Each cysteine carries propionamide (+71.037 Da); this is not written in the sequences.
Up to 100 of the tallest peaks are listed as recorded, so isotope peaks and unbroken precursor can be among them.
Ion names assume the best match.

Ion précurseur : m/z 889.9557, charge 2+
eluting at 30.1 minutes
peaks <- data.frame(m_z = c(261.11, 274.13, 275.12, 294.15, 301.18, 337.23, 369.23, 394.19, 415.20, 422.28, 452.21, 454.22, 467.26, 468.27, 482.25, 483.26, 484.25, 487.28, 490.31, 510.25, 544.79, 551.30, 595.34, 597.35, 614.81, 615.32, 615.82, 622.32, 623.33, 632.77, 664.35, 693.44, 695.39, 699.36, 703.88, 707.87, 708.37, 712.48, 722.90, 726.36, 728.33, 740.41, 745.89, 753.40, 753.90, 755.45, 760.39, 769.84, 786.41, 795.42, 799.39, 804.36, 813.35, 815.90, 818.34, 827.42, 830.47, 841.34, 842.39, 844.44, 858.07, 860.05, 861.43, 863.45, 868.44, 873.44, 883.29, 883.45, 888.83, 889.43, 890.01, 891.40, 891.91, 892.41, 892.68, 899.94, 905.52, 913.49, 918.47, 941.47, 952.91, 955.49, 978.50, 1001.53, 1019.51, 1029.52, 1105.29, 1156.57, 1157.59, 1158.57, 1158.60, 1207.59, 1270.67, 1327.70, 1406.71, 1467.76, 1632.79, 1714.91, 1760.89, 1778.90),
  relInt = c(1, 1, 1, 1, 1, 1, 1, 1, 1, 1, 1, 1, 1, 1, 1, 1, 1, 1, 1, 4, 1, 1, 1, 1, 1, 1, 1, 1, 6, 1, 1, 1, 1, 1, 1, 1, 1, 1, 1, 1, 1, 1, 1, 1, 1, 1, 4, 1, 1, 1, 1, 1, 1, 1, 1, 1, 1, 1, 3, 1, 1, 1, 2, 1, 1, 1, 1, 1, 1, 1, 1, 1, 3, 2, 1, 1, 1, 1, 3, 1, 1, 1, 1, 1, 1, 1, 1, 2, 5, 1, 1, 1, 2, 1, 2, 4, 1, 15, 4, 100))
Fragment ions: 294.15 is y2; 452.21 is y4; 622.32 is y6; 918.47 is y10; 1019.51 is y11; 1156.57 is y12; 1406.71 is y14; 753.40 is y15^2; 274.13 is b2; 510.25 is b4; 623.33 is b5; 760.39 is b6; 861.43 is b7; 1029.52 is b9; 1157.59 is b11; 614.81 is b12^2; 1327.70 is b13; 664.35 is b13^2; 707.87 is b14^2; 1632.79 is b16; 301.18 is y3-CH4SO; 1467.76 is b15-H2O; 482.25 is a4; 595.34 is a5; 1001.53 is a9; 1778.90 is parent; 467.26 is internal-PAGAAV; 487.28 is internal-VHIH; 615.32 is b12^2 isotope; 753.90 is y15^2 isotope
Best hit: CVVHIHTPAGAAVSAM[Oxidation]K (prob. 90%)
Modified residues: oxidation on M16
Molecular formula: C76H127N23O22S2
Theoretical neutral mass: 1777.8967 Da
Precursor mass error: +0.1 ppm
Explained intensity: 67%
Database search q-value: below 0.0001
Source protein: Alpha-adducin (ADD1, P35611)
Taxon: Homo sapiens

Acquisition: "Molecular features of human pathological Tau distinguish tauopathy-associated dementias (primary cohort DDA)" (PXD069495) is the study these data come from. Sample origin: Homo sapiens. Sample details: material: cerebral cortex; clinical group: chronic traumatic encephalopathy; extract: sarkosyl-insoluble fraction. Protease for the digest: trypsin. The instrument was timsTOF Pro.